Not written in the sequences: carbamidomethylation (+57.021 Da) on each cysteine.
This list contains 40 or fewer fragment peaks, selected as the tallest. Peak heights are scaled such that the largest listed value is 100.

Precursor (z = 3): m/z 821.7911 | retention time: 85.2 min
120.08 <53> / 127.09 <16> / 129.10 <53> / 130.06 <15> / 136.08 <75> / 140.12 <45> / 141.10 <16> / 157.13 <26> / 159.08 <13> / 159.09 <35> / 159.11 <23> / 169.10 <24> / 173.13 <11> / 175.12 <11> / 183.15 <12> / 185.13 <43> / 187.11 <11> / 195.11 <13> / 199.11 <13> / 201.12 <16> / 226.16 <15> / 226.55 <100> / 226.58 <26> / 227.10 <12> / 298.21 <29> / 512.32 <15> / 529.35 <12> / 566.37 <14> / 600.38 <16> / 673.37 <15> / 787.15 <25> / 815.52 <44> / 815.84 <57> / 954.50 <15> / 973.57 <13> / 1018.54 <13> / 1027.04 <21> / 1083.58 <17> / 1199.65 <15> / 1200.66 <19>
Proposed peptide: IALLQQVEGPKSPEEMLAILQR
Conf.: 90%
PTMs: none; Chemical formula: C109H187N29O33S; Error: -2.1 ppm; Explained intensity: 23%; Backbone bonds with an ion: 7 of 21; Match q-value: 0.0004; Order not fixed by the main ion series: I1-A2, Q5-S12, P13-L17, I19-Q21
Matched peaks:
120.08 <53> "unassigned" / 127.09 <16> "unassigned" / 129.10 <53> "unassigned" / 130.06 <15> "unassigned" / 136.08 <75> "unassigned" / 140.12 <45> "unassigned" / 141.10 <16> "unassigned" / 157.13 <26> "a2" / 159.08 <13> "unassigned" / 159.09 <35> "unassigned" / 159.11 <23> "unassigned" / 169.10 <24> "unassigned" / 173.13 <11> "unassigned" / 175.12 <11> "y1" / 183.15 <12> "unassigned" / 185.13 <43> "b2" / 187.11 <11> "unassigned" / 195.11 <13> "unassigned" / 199.11 <13> "unassigned" / 201.12 <16> "unassigned" / 226.16 <15> "unassigned" / 226.55 <100> "unassigned" / 226.58 <26> "unassigned" / 227.10 <12> "unassigned" / 298.21 <29> "b3" / 512.32 <15> "y4-NH3" / 529.35 <12> "y4" / 566.37 <14> "unassigned" / 600.38 <16> "y5" / 673.37 <15> "unassigned" / 787.15 <25> "unassigned" / 815.52 <44> "unassigned" / 815.84 <57> "unassigned" / 954.50 <15> "y17-NH3++" / 973.57 <13> "unassigned" / 1018.54 <13> "y18-NH3++" / 1027.04 <21> "y18++" / 1083.58 <17> "y19++" / 1199.65 <15> "y10" / 1200.66 <19> "unassigned"

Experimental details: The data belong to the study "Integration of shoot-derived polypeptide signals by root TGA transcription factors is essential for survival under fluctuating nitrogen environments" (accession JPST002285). Organism: Arabidopsis thaliana. Digested with trypsin. Instrument: Orbitrap Exploris 480 (fragmentation by HCD).